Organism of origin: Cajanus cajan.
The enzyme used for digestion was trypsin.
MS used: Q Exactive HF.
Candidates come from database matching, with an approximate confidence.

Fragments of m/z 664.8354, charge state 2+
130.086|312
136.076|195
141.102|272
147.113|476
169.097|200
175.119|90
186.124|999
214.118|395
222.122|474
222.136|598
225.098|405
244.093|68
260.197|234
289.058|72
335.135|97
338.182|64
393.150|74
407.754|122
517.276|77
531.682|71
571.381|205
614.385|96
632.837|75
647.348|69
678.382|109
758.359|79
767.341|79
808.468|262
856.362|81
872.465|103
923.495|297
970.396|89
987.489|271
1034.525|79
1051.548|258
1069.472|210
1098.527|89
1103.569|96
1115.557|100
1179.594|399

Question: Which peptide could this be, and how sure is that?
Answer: NVQDGHATM[+15.9949]VIK
Match probability: 99%

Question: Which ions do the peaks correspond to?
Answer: y1-NH3 = 130.086, y1 = 147.113, a2 = 186.124, b2 = 214.118, int. QD = 244.093, y2 = 260.197, y6-CH4SO = 614.385, precursor-CH4SO^2 = 632.837, y6 = 678.382, y8-CH4SO = 808.468, y8 = 872.465, y9-CH4SO = 923.495, b9 = 970.396, y9 = 987.489, y10-CH4SO = 1051.548, b10 = 1069.472, y10-NH3 = 1098.527, y10 = 1115.557

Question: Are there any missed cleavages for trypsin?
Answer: Zero.

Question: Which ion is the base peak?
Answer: The peak at m/z 186.124 is a2: the first 2 residues (NV), charge 1+, minus CO.